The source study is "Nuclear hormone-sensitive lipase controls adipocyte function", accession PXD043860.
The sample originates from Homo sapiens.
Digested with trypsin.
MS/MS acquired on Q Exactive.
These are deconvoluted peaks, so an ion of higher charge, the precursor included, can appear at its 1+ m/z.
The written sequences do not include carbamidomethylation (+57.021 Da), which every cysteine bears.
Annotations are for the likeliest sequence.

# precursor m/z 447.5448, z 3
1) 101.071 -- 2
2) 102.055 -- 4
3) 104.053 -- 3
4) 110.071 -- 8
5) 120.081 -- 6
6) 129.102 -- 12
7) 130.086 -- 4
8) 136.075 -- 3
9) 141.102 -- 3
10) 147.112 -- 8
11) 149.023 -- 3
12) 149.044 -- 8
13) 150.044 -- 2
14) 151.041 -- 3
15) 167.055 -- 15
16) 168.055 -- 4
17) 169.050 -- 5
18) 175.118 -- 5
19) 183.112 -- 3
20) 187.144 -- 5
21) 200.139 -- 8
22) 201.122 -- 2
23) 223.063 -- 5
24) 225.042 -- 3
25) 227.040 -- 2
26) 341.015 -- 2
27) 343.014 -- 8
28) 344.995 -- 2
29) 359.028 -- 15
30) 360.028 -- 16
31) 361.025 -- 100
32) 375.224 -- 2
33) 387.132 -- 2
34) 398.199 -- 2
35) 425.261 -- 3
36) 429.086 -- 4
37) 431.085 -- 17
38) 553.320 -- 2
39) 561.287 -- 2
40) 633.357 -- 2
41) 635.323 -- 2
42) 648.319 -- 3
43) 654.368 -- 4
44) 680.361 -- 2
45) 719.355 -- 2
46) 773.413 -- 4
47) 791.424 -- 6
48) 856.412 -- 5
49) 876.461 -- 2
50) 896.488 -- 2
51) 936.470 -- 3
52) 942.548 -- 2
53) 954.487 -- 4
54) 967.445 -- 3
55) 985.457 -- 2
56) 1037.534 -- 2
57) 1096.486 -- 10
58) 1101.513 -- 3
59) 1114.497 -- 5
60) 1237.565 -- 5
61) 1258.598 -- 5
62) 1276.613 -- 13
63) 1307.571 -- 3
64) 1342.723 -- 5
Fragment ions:
ion	m/z
Imm-H	110.071
y6	791.424
y1	175.118
y7	954.487
y5	654.368
y6-H2O	773.413
y3	425.261
y8	1101.513
y7-H2O	936.470
Imm-M	104.053
Imm-Y	136.075
Imm-Q	101.071
y4	553.320
b4	387.132
Sequence: [Gln->pyro-Glu]-QGAM[Oxidation]YHTQHLR 0.90
PTMs: cyclisation to pyroglutamate on the N-terminus and oxidation on M4
Molecular formula: C57H85N19O17S
Calculated mass: 1339.6092 Da
Share of listed intensity explained: 13%
Protein's organism: Homo sapiens
Measured neutral mass: 1339.613 Da